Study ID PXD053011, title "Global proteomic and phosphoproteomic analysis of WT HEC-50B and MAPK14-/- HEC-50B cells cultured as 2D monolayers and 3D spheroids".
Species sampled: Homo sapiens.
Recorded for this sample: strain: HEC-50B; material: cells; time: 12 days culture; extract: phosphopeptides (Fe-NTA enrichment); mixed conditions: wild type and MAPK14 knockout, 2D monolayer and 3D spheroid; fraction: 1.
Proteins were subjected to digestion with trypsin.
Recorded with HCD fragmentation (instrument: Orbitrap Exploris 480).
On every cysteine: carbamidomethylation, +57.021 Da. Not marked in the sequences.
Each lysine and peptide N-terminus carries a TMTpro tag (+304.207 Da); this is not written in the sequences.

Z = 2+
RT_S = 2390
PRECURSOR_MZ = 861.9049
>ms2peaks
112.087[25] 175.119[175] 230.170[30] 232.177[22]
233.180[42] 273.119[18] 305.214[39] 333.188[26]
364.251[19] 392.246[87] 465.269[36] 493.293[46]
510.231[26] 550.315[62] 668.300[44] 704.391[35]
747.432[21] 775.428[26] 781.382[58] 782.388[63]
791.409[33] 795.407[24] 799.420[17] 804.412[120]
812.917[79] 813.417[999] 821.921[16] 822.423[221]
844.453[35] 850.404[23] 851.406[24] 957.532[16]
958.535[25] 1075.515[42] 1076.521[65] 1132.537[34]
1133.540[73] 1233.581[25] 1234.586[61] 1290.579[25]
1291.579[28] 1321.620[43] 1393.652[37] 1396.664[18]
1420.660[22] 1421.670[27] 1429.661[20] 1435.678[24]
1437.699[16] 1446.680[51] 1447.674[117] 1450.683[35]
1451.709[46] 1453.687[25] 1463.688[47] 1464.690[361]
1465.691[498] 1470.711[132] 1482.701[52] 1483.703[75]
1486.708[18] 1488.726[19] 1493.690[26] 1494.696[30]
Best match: STGPGAS[Phospho]LGTGYDR
Reliability: firm, 99%
Modified residues: phosphorylation on S7 | Formula: C63[13C]7H113N18[15N]2O28P | Precursor error: +0.4 ppm | Share of listed intensity explained: 21% | Backbone bonds with an ion: 9 of 13 | Protein match: Claudin-3 (CLDN3, O15551) | Protein positions: 203-216 | Measured neutral mass: 1721.795 Da | Order not shown by the fragments: P4-G5, G9-T10, G11-D13
What each peak is: {"175.12": "y1", "392.25": "b1", "812.92": "prec-H3PO4 2+", "550.32": "b3", "781.38": "y7", "493.29": "b2", "668.30": "y6", "1075.52": "y11-H3PO4", "305.21": "whole tag", "844.45": "b7-H3PO4", "704.39": "b5", "1132.54": "y12-H3PO4", "775.43": "b6", "510.23": "y4", "1233.58": "y13-H3PO4", "112.09": "R-NH3 immonium", "851.41": "y8-H3PO4 iso1", "850.40": "y8-H3PO4", "747.43": "a6", "364.25": "a1", "273.12": "y2-NH3", "957.53": "b8-H3PO4"}